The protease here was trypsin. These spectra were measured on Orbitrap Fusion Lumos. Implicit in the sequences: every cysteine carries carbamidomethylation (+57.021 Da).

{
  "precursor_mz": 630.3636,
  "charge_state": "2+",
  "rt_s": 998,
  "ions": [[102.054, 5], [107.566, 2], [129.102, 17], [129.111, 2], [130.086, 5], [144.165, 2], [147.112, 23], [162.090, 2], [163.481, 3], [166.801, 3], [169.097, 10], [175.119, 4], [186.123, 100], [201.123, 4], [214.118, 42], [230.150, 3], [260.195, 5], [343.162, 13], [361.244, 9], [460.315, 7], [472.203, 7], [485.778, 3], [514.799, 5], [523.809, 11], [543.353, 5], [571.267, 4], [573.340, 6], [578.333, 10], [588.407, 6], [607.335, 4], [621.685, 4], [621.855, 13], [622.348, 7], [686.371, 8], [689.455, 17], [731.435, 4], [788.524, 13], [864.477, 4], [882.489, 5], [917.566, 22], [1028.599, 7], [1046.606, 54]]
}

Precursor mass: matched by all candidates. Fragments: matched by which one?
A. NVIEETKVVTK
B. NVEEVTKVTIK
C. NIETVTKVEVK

Option B: NVEEVTKVTIK. Matching b and y ions: 5 for A, 15 for B and 2 for C.

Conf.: secure, 99%
Ions assigned: {"y1": 147.112, "y2": 260.195, "y3": 361.244, "y4": 460.315, "y5": 588.407, "y6": 689.455, "y7": 788.524, "y8": 917.566, "y9": 1046.606, "y9^2": 523.809, "y10^2": 573.340, "b2": 214.118, "b3": 343.162, "b4": 472.203, "b5": 571.267, "y1-18": 129.102, "y1-17": 130.086, "y9-18": 1028.599, "y9-18^2": 514.799, "a2": 186.123, "parent-17^2": 621.855, "VT internal": 201.123, "TK internal": 230.150, "immonium E": 102.054}